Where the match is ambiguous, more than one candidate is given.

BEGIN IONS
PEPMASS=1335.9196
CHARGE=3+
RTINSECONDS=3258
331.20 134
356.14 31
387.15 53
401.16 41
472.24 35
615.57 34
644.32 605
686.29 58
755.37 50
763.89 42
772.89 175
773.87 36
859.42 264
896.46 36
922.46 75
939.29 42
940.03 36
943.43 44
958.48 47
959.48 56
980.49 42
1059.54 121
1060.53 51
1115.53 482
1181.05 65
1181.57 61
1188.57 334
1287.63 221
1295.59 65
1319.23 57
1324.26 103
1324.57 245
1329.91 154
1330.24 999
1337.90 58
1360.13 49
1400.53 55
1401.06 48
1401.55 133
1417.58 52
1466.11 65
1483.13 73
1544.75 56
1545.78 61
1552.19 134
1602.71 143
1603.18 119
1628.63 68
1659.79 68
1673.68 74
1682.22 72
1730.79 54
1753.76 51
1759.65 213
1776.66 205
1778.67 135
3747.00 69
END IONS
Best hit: QMNENSVTHC(cam)SENNMPSSDLADEKVETVSQPSESPK
Confidence: 0.90
Mods: carbamidomethylation on C10
Chemical formula: C160H257N47O67S3
Precursor error: +1.5 ppm
Cleavages seen: 13 of 35
Taxon: Homo sapiens
Observed mass: 4004.737 Da
Ion assignments: y3 = 331.20; b3-18 = 356.14; PSSD internal = 387.15; PSES internal = 401.16; DEKV internal = 472.24; y6 = 644.32; y14-18^2 = 763.89; y14^2 = 772.89; y8 = 859.42; y17^2 = 922.46; y9 = 958.48; y9 M+1 = 959.48; y10 = 1059.54; y21^2 = 1115.53; y22^2 = 1181.05; y11 = 1188.57; y12 = 1287.63; precursor-18^3 = 1329.91; precursor-17^3 = 1330.24; b12-17 = 1400.53; b25-17^2 = 1401.06; b25-17^2 M+1 = 1401.55; y27^2 = 1483.13; y14 = 1544.75; b14-17 = 1628.63; y15 = 1659.79; b15-17 = 1759.65; b15 = 1776.66

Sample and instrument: Sample species: Homo sapiens. Recorded for this sample: strain: K562; treatment: none (nuclear proteome); extract: nuclear extract, FASP digest; method: label-free, SAX fractionation; fraction: SAX pH 4. The proteins underwent trypsin digestion. The experiment used HCD for fragmentation.